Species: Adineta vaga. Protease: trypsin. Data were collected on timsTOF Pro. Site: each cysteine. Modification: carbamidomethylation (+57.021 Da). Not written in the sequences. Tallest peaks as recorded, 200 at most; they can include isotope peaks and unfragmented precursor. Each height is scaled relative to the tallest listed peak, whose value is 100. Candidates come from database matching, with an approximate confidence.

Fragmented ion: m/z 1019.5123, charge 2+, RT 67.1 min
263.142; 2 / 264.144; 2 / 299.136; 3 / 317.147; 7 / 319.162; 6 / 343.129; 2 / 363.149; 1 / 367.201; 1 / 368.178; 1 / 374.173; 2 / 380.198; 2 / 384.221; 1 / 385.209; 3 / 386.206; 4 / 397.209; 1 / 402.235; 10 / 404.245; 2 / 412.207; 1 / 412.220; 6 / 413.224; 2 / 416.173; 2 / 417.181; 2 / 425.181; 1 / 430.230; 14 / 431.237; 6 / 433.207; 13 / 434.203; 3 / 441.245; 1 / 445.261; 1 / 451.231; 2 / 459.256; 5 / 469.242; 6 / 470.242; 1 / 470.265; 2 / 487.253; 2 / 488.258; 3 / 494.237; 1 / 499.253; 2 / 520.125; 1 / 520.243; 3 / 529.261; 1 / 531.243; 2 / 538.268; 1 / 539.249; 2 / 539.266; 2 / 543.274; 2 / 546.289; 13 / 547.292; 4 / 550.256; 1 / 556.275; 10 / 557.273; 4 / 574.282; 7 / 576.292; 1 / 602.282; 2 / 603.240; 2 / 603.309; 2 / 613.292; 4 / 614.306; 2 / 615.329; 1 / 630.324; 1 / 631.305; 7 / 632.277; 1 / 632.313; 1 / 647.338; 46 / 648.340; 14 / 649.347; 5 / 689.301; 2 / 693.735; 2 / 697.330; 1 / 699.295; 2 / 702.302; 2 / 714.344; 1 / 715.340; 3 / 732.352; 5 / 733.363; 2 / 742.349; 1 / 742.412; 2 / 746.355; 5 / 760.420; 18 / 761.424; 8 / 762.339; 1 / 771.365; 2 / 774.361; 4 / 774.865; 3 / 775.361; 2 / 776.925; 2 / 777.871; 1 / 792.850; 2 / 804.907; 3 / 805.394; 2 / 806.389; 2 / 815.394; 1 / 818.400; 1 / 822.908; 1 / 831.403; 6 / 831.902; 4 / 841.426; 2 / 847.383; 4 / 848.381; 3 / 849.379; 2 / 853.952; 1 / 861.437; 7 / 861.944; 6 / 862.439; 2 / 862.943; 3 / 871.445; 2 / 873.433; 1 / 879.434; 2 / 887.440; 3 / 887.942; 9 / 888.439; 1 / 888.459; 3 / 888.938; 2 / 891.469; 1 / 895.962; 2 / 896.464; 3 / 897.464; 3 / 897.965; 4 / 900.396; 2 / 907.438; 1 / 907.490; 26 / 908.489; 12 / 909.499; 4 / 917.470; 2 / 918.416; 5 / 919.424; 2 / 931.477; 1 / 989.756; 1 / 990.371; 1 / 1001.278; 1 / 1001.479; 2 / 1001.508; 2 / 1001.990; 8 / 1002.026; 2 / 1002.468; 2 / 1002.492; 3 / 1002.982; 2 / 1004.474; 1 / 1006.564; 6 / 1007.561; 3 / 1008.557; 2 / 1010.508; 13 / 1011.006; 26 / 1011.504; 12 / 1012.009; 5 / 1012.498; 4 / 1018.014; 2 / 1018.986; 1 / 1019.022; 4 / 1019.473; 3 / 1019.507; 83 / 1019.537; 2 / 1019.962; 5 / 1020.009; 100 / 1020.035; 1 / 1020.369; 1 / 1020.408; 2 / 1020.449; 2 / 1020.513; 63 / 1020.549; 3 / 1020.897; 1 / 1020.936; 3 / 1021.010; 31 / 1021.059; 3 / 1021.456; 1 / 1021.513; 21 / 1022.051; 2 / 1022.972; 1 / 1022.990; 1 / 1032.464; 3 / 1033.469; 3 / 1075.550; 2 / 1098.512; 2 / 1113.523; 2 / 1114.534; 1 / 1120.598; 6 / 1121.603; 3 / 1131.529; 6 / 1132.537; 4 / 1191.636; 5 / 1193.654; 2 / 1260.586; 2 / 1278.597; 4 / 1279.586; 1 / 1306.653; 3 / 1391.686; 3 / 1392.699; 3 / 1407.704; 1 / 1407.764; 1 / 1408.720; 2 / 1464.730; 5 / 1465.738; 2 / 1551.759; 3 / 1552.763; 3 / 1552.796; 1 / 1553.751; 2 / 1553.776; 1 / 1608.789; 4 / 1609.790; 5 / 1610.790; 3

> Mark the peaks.
ion	m/z
b4-H2O	299.14
b4	317.15
y3	319.16
int TLNG	386.21
a5	402.24
b5-H2O	412.22
b5-H2O iso1	413.22
y4-NH3	416.17
b5	430.23
b5 iso1	431.24
y4	433.21
a6	459.26
b6-H2O	469.24
b6-H2O iso1	470.24
b6	487.25
y5-NH3	529.26
y5	546.29
y5 iso1	547.29
b7-H2O	556.28
b7-H2O iso1	557.27
b7	574.28
a8	603.31
b8-H2O	613.29
b8	631.31
b8 iso1	632.31
y6	647.34
y6 iso1	648.34
y6 iso2	649.35
b9-H2O	714.34
b9	732.35
y7-H2O	742.41
y7	760.42
y7 iso1	761.42
y16++	804.91
b10	847.38
b10 iso1	848.38
b10 iso2	849.38
y17++	861.44
y17++ iso1	861.94
y17++ iso2	862.44
y17++ iso3	862.94
y18-H2O++	887.94
y18-H2O++ iso1	888.44
y18-NH3++	888.46
y18-H2O++ iso2	888.94
b11-H2O	900.40
y8	907.49
y8 iso1	908.49
y8 iso2	909.50
b11	918.42
b11 iso1	919.42
y19-H2O++	931.48
y9	1006.56
y9 iso1	1007.56
y9 iso2	1008.56
parent-H2O++	1010.51
parent-NH3++	1011.01
parent-NH3++ iso1	1011.50
parent-NH3++ iso2	1012.01
parent++	1019.51
parent++ iso1	1020.01
b12	1032.46
b12 iso1	1033.47
b13-H2O	1113.52
b13-H2O iso1	1114.53
y10	1120.60
y10 iso1	1121.60
b13	1131.53
b13 iso1	1132.54
y11	1191.64
b14-H2O	1260.59
b14	1278.60
y12	1306.65
b15	1391.69
b15 iso1	1392.70
y13	1407.70
y14	1464.73
y14 iso1	1465.74
y15	1551.76
y15 iso1	1552.76
y15 iso2	1553.78
y16	1608.79
y16 iso1	1609.79
y16 iso2	1610.79

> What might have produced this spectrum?
TGSALGSGTDANVFITLNGDK [0.99]